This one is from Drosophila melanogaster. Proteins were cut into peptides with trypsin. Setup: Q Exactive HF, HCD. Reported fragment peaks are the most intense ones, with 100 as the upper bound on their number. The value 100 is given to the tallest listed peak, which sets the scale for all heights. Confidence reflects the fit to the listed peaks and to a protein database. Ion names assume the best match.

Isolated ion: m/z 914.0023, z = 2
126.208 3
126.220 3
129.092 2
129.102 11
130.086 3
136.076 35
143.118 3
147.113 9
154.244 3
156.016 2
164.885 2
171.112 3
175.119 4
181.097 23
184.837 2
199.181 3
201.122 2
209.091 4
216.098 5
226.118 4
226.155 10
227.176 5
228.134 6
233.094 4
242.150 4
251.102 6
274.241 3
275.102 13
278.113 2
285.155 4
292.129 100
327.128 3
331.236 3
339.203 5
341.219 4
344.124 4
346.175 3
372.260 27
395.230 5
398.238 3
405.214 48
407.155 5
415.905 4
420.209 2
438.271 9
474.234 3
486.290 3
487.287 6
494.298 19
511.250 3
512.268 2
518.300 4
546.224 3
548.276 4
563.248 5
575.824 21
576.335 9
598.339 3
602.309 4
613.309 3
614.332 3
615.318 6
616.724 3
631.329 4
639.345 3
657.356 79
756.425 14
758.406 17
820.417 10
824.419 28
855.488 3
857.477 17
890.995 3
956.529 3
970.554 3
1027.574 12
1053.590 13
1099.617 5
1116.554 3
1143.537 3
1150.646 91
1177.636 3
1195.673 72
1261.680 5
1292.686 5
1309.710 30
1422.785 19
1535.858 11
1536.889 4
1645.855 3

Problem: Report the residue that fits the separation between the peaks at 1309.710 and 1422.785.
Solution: The step is 113.075; leucine or isoleucine (L/I) has residue mass 113.084 and matches it.

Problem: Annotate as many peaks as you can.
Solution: 147.11 = y1 | 372.26 = y3 | 487.29 = y4 | 602.31 = y5 | 758.41 = y7 | 857.48 = y8 | 1027.57 = y10 | 1195.67 = y12 | 598.34 = y12^2+ | 1309.71 = y13 | 1422.79 = y14 | 1535.86 = y15 | 292.13 = b2 | 405.21 = b3 | 518.30 = b4 | 970.55 = b9 | 129.10 = y1-H2O | 130.09 = y1-NH3 | 1177.64 = y12-H2O | 1292.69 = y13-NH3 | 275.10 = b2-NH3 | 614.33 = b5-H2O | 615.32 = b5-NH3 | 143.12 = int(GI-CO) | 171.11 = int(GI) | 199.18 = int(IL-CO) | 226.12 = int(PAG) | 226.16 = int(PK) | 227.18 = int(IL) | 228.13 = int(LN) | 242.15 = int(QI) | 339.20 = int(PAGI) | 341.22 = int(ILN) | 438.27 = int(ILNP) | 136.08 = imm. Y

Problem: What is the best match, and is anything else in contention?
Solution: YQILNPAGIVGVDDPKK, very strong, 99%

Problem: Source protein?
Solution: RH59876p (Mhc-RB, B8A423), residues 723 to 739.

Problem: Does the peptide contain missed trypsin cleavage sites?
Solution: The number of missed sites is 1: after K16.